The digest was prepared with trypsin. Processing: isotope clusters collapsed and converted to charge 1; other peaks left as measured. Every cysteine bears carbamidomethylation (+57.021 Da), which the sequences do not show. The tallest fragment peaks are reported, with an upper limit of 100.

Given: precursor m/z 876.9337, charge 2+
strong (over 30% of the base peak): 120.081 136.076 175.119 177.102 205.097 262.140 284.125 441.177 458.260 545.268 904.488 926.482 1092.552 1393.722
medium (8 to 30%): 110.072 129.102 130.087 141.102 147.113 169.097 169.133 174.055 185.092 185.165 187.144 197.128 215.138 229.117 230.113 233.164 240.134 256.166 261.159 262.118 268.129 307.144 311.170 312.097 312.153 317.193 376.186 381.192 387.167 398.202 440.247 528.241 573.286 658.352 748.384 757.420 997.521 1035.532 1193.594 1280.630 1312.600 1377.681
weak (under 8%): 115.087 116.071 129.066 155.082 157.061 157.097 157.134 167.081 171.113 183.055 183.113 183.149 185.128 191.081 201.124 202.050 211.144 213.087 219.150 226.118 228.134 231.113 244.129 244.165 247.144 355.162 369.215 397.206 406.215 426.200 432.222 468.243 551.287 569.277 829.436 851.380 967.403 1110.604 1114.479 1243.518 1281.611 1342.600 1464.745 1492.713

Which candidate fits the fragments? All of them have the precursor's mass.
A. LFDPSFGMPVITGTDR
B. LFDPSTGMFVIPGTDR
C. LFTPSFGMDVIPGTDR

The answer is LFDPSTGMFVIPGTDR, option B.

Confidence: 99%
Ion assignments: [(175.119, "y(1)"), (545.268, "y(5)"), (658.352, "y(6)"), (757.420, "y(7)"), (904.488, "y(8)"), (1035.532, "y(9)"), (1092.552, "y(10)"), (1193.594, "y(11)"), (1280.630, "y(12)"), (1377.681, "y(13)"), (1492.713, "y(14)"), (261.159, "b(2)"), (376.186, "b(3)"), (528.241, "y(5)-NH3"), (233.164, "a(2)"), (369.215, "internal IPGT"), (120.081, "immonium F")]